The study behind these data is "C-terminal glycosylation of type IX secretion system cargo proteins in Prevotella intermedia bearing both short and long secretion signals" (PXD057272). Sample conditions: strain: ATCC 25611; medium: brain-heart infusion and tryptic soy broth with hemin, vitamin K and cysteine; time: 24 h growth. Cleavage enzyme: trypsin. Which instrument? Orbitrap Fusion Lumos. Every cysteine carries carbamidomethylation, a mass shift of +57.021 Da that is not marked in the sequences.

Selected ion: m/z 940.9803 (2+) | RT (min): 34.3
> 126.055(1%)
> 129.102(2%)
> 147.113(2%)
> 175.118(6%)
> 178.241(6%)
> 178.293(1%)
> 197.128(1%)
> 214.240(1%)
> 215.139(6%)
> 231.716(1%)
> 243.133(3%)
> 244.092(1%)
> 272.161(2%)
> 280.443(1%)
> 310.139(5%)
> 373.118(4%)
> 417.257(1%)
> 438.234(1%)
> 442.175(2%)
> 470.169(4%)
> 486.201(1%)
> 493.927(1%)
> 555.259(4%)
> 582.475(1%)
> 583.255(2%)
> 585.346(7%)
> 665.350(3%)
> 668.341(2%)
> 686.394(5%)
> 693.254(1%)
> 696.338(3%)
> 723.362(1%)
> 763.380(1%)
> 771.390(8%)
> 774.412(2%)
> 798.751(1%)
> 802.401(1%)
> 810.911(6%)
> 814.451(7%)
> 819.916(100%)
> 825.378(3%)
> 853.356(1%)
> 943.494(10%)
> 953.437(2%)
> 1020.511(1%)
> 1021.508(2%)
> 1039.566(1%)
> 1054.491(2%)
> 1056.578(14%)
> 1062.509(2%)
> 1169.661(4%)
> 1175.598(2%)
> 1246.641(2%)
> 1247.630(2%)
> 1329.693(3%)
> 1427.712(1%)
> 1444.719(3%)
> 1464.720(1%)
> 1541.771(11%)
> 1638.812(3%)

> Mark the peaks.
y1 175.118
a2 215.139
b2 243.133
PPD internal 310.139
PDC internal 373.118
y4 417.257
PPDC internal 470.169
PDCI internal 486.201
PPDCI internal 583.255
y6 585.346
y12^2 665.350
y7 686.394
PPDCIL internal 696.338
y14^2 771.390
y15-18^2 810.911
y8 814.451
y15^2 819.916
b7 825.378
y9 943.494
y10 1056.578
y11 1169.661
y12 1329.693
y13 1444.719
y14 1541.771
y15 1638.812

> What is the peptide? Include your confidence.
ELPPDCILEQTPAGGKR, probability 0.99

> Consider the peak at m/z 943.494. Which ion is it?
m/z: 943.494 | Ion: y9 | Description: the last 9 residues (EQTPAGGKR), charge 1+

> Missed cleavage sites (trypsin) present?
The chain stayed uncut after K16, which makes 1.

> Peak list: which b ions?
b2 and b7.

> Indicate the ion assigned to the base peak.
Peak m/z 819.916 -> y15^2: the last 15 residues (PPDCILEQTPAGGKR), charge 2+.